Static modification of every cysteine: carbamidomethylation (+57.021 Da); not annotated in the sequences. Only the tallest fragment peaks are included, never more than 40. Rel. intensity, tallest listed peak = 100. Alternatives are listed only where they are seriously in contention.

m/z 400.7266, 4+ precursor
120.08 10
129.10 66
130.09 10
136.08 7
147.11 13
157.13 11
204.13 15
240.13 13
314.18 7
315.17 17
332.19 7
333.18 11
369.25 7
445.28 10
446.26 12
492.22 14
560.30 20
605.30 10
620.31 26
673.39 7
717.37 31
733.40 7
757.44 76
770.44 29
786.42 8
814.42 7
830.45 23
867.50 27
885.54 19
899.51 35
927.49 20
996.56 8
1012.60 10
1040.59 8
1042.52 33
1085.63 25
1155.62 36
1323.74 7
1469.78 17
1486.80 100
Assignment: LYRGDKPPLDLQGK (prob. 0.99)
Theoretical neutral mass: 1598.8780 Da
Error: -0.5 ppm
Bond coverage: 11 of 13
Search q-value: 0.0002
From protein: Phosphoribosyltransferase (ACA1_162000, L8GYJ4)
Protein positions: 59-72
Neutral mass: 1598.877 Da
Peak labels:
mz,ion
129.10,y1-18
130.09,y1-17
136.08,Imm-Y
147.11,y1
204.13,y2
314.18,y3-18
315.17,y3-17
332.19,y3
445.28,y4
492.22,YRGD internal
560.30,y5
605.30,b5
673.39,y6
733.40,b6
770.44,y7
830.45,b7
867.50,y8
1012.60,a9
1040.59,b9
1155.62,b10
1323.74,y12
1469.78,y13-17
1486.80,y13
Likely also present: LAEKPTLLGEK (3+, m/z 400.24): y3 333.18, y4 446.26, y7 757.44, y8 885.54, y10 1085.63

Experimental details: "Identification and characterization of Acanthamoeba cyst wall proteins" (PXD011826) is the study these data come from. The sample comes from Acanthamoeba castellanii str. Neff. Protease for the digest: trypsin.